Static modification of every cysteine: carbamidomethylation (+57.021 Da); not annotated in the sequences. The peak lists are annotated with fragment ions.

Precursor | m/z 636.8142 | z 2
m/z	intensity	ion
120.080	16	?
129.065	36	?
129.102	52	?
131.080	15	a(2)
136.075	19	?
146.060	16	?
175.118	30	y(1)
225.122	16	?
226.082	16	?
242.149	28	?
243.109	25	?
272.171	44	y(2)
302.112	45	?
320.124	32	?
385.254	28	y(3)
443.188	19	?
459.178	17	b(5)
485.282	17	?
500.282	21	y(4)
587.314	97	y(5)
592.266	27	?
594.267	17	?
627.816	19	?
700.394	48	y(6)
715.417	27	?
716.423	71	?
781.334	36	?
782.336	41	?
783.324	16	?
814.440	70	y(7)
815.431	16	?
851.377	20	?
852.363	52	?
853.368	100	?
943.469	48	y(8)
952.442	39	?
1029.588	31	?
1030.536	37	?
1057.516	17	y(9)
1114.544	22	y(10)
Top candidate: ASGNENLSDLPR (prob. 0.99)
Mods: none | Elemental formula: C51H85N17O21 | Theoretical neutral mass: 1271.6106 Da | Precursor error: +2.6 ppm | Backbone bonds with an ion: 10 of 11 | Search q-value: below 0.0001 | Protein's organism: Caenorhabditis elegans | Neutral mass: 1271.614 Da

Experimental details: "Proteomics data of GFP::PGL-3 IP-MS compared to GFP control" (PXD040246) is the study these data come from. This sample is of Caenorhabditis elegans origin. Recorded for this sample: material: embryos; treatment: heat stress (26 °C); extract: GFP-Trap immunoprecipitation. Cleavage enzyme: trypsin. These are HCD spectra acquired on Orbitrap Exploris 480.